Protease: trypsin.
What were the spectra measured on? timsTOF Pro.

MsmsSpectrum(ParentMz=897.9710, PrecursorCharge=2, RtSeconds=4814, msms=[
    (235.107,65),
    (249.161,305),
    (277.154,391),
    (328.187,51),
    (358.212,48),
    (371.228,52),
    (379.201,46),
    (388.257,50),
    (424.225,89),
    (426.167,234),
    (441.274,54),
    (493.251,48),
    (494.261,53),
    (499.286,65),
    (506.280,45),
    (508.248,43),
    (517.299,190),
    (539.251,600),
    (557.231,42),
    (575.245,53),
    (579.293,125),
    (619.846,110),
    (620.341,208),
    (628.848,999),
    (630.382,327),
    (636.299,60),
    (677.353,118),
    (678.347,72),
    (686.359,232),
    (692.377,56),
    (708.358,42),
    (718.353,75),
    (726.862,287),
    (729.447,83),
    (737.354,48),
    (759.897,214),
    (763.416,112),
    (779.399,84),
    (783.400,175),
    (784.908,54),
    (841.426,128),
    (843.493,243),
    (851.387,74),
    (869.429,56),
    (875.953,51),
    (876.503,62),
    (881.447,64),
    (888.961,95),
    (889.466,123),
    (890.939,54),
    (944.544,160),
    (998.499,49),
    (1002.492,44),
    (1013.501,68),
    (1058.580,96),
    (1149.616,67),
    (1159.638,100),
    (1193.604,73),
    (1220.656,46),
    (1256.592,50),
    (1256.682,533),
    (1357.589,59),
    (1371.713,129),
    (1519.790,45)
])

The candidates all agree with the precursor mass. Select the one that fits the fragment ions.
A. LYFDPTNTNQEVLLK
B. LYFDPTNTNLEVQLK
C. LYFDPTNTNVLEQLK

Answer: C (LYFDPTNTNVLEQLK).

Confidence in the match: very high, 99%
Peak identities: a2 at 249.16, b2 at 277.15, y3-NH3 at 371.23, y3 at 388.26, b3 at 424.23, int YFD at 426.17, y4-H2O at 499.29, y4 at 517.30, b4 at 539.25, y11-H2O++ at 619.85, y11-NH3++ at 620.34, y11++ at 628.85, y5 at 630.38, b5 at 636.30, y12-H2O++ at 677.35, y12++ at 686.36, y6 at 729.45, b6 at 737.35, y13++ at 759.90, y14++ at 841.43, y7 at 843.49, b7 at 851.39, p-H2O++ at 888.96, p-NH3++ at 889.47, y8 at 944.54, y9 at 1058.58, y10 at 1159.64, y11 at 1256.68, y12 at 1371.71